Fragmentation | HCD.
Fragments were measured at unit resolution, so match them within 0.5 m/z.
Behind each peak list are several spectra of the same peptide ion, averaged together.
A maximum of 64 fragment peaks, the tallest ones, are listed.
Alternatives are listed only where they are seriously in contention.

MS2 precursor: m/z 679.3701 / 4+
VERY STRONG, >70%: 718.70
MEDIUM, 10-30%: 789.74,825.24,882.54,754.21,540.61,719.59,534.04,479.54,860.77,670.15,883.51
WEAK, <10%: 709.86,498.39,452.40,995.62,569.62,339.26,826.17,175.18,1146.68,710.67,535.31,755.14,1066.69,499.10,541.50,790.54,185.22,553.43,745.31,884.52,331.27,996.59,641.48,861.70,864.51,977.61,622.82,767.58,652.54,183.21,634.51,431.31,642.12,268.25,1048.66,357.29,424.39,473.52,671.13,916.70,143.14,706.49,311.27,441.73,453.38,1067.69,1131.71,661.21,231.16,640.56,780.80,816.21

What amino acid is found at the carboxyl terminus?
R = arginine.

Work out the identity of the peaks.
718.70 y14++, 789.74 y16++, 825.24 y17++, 882.54 b9, 754.21 y15++, 540.61 y10++, 534.04 b11++, 479.54 y14+++, 860.77 y18++, 670.15 y13++, 883.51 b9 isotope, 452.40 b5, 995.62 b10, 339.26 b4, 175.18 y1, 535.31 b6-H2O, 1066.69 b11, 553.43 b6, 331.27 y2, 641.48 y12++, 864.51 b9-H2O, 977.61 b10-H2O, 767.58 b8, 652.54 b7, 183.21 a2, 634.51 b7-H2O, 268.25 b3, 1048.66 b11-H2O, 453.38 b5 isotope, 1067.69 b11 isotope

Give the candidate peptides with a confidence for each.
1) PLGAITVDDLAAAAPGSDATALHAALRR (99%)

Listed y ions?
y1, y2, y10, y12, y13, y14, y15, y16, y17 and y18.